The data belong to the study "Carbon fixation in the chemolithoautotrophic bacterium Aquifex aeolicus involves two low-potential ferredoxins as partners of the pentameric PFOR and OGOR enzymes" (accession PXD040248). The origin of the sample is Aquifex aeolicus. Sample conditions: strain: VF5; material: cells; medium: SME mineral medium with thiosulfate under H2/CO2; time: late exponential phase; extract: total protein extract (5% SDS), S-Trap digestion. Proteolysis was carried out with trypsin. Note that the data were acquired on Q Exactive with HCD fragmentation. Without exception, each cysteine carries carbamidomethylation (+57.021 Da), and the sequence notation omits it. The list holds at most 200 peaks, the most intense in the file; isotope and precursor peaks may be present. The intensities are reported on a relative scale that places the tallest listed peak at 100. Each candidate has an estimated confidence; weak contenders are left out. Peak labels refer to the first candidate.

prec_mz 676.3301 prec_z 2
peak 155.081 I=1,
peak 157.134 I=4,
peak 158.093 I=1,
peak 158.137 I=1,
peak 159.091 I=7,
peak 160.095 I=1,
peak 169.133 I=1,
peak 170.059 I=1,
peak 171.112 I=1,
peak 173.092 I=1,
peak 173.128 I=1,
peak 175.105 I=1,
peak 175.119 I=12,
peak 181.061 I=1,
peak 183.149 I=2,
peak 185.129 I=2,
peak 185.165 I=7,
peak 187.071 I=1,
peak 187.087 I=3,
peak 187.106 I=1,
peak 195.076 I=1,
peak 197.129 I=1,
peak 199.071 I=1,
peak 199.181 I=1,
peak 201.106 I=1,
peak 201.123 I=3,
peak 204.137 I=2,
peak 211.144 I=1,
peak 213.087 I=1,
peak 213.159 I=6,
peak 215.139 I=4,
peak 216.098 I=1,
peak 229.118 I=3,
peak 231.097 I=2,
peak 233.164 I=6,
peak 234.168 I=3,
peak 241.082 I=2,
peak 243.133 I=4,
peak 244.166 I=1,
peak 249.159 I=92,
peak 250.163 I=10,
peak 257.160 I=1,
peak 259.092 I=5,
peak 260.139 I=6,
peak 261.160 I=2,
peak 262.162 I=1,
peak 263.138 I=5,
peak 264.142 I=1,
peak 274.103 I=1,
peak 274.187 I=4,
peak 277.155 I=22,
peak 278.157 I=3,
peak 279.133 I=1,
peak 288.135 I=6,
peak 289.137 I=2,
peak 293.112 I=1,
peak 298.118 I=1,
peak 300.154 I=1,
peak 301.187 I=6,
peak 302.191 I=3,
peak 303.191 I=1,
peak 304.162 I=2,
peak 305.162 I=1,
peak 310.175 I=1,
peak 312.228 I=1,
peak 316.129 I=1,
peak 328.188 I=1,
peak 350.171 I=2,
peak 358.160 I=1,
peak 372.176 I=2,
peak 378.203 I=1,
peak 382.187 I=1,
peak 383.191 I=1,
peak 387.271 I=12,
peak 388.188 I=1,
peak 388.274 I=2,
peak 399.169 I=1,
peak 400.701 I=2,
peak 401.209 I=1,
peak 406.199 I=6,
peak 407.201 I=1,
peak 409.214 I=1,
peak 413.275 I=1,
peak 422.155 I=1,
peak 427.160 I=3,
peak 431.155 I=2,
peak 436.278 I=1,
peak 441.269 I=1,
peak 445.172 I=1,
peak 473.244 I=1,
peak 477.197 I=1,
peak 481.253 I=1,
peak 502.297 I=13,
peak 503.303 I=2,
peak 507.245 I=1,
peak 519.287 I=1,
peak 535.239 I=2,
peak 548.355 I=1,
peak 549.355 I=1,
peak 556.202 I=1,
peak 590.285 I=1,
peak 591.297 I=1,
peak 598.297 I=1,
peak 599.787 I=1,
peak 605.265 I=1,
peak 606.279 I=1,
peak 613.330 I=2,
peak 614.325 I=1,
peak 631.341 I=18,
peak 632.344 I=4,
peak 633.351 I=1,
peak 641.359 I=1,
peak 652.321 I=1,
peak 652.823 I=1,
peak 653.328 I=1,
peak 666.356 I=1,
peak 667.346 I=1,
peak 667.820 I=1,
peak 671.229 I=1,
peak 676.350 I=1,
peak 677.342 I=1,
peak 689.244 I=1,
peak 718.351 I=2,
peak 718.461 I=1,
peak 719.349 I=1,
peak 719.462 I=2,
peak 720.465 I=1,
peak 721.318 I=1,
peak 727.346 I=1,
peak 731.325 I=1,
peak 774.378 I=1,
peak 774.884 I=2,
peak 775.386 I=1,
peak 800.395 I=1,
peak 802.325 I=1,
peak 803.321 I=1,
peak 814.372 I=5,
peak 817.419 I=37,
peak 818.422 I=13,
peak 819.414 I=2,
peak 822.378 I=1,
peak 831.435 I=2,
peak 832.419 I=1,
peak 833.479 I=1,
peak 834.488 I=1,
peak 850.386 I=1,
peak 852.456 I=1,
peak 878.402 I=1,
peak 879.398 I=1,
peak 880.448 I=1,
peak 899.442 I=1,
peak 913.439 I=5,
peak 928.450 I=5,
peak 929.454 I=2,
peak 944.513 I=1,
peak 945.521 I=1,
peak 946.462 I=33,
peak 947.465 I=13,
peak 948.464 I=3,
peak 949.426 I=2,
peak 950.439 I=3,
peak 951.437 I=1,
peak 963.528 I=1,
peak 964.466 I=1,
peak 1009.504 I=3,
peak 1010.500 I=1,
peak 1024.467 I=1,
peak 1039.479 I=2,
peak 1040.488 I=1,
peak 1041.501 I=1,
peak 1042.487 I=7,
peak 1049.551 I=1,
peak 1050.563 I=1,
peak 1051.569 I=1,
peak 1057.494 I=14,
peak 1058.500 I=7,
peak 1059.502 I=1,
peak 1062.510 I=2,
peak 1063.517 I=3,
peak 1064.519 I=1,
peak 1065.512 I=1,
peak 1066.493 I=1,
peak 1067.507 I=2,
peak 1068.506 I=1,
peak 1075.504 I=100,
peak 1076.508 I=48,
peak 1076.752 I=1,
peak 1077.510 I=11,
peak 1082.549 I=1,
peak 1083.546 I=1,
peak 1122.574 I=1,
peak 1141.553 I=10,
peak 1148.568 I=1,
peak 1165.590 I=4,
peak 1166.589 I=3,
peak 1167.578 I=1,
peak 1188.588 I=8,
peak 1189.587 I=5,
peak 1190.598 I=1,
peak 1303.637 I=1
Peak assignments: y1-NH3+ (158.09), W immonium (159.09), W immonium isotope (160.10), y1+ (175.12), LV-CO internal (185.17), DL-CO internal (201.12), LV internal (213.16), IE-CO internal (215.14), DL internal (229.12), EE-CO internal (231.10), EE-H2O internal (241.08), IE internal (243.13), a2+ (249.16), a2+ isotope (250.16), y2-NH3+ (257.16), EE internal (259.09), y2+ (274.19), b2+ (277.16), b2+ isotope (278.16), EW-CO internal (288.14), EW-CO internal isotope (289.14), EW-H2O internal (298.12), EW internal (316.13), DLV internal (328.19), EDL internal (358.16), IEE internal (372.18), a3+ (378.20), y3+ (387.27), b3-H2O+ (388.19), y3+ isotope (388.27), y6-NH3++ (400.70), b3+ (406.20), b3+ isotope (407.20), y6++ (409.21), EEW-H2O internal (427.16), WED internal (431.16), EEW internal (445.17), y4+ (502.30), y4+ isotope (503.30), a4+ (507.25), b4+ (535.24), y5-H2O+ (613.33), y5+ (631.34), y5+ isotope (632.34), y5+ 2nd isotope (633.35), precursor-NH3++ (667.82), b5+ (721.32), y6-NH3+ (800.40), y6+ (817.42), y6+ isotope (818.42), y7-H2O+ (928.45), y7-H2O+ isotope (929.45), y7+ (946.46), y7+ isotope (947.47), y7+ 2nd isotope (948.46), y8-H2O+ (1057.49), y8-H2O+ isotope (1058.50), y8-H2O+ 2nd isotope (1059.50), y8+ (1075.50), y8+ isotope (1076.51), y8+ 2nd isotope (1077.51), y9+ (1188.59), y9+ isotope (1189.59), y9+ 2nd isotope (1190.60)
Ranking:
1. YIEEWEDLVR | 0.99
Molecular formula: C62H90N14O20 | Error: +0.0 ppm | Intensity explained: 75% | Bonds covered: 9 of 9 | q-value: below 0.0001 | Protein: DNA-directed RNA polymerase subunit beta (rpoB, O67762) | Precursor neutral mass: 1350.646 Da | Stretches of unproven order: none